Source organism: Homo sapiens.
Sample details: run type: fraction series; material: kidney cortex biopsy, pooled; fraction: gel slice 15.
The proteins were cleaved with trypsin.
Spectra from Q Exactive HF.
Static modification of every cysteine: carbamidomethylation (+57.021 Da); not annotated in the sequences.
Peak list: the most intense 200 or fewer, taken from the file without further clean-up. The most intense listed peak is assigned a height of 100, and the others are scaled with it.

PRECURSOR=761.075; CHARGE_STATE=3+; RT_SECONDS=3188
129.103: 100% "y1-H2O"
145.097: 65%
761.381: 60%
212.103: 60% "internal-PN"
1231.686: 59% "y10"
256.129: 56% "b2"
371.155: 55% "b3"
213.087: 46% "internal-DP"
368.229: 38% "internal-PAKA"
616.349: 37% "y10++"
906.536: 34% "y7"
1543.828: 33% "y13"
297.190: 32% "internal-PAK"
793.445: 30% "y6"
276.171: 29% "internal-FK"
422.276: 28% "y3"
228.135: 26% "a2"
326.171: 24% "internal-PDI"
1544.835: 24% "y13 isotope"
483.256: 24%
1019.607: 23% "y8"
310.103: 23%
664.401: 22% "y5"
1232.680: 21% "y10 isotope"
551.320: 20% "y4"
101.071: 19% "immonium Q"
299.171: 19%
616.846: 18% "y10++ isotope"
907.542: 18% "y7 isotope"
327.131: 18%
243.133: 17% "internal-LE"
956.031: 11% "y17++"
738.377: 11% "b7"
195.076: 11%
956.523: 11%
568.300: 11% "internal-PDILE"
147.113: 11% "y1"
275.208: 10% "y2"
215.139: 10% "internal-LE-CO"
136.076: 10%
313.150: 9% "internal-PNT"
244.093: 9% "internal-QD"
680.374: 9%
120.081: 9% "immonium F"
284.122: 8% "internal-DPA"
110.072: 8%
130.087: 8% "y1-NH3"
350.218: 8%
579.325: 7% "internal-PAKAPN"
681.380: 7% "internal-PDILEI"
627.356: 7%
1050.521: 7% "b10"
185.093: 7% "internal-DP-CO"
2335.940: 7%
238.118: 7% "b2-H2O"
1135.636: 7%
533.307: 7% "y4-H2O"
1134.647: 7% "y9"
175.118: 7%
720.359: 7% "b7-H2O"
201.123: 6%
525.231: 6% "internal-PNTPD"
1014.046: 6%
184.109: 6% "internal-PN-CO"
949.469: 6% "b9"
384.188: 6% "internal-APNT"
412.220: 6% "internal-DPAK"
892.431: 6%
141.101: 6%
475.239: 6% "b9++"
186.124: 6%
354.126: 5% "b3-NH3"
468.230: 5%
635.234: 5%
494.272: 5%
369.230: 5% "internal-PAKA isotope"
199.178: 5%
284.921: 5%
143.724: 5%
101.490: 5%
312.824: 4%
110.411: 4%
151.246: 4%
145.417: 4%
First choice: [Delta:H(2)C(2)]-TQDPAKAPNTPDILEIEFKK
Reliability: 85%
Calculated mass: 2280.2002 Da
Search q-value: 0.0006
Taxon: Homo sapiens
Measured neutral mass: 2280.203 Da